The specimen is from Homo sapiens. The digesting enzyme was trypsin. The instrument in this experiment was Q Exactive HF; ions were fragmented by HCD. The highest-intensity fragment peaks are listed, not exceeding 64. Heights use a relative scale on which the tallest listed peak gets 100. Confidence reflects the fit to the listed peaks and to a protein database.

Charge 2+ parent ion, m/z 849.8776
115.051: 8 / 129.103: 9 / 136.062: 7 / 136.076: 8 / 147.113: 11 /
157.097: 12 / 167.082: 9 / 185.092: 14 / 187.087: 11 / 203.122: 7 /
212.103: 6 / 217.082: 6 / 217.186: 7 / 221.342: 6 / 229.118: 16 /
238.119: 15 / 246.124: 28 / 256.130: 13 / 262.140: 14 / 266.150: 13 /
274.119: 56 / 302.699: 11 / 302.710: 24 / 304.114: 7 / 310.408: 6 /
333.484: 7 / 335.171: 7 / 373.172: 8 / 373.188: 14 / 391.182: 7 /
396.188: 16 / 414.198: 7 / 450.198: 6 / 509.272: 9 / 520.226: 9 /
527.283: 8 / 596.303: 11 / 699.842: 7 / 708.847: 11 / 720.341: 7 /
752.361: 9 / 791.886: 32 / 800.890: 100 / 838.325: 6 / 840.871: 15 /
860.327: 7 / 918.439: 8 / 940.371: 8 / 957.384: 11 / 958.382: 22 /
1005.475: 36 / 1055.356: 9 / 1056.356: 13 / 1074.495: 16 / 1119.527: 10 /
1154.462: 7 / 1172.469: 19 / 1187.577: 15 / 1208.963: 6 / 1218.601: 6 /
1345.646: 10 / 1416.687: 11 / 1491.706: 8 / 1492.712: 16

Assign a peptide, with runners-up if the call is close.
PSAGTIS[Phospho]PTSSLEEDK
Confidence: 99%

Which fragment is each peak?
800.890 (p-H3PO4++); 1005.475 (y9); 1172.469 (y10); 396.188 (b5-H2O); 1074.495 (y10-H3PO4); 238.119 (b3-H2O); 840.871 (p-H2O++); 1187.577 (y11-H3PO4); 262.140 (y2); 185.092 (b2); 256.130 (b3); 157.097 (a2); 147.113 (y1); 596.303 (b7-H3PO4); 708.847 (y14-H3PO4++); 1416.687 (y14-H3PO4); 1345.646 (y13-H3PO4); 167.082 (b2-H2O); 752.361 (y15-H3PO4++); 509.272 (b6-H2O); 129.103 (y1-H2O); 520.226 (y4); 373.172 (y3-H2O); 527.283 (b6); 414.198 (b5); 391.182 (y3); 720.341 (y6); 1154.462 (y10-H2O)

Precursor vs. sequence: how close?
Against the calculated m/z of 849.8771, the error is +0.6 ppm.

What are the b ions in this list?
b2, b3, b5 and b6.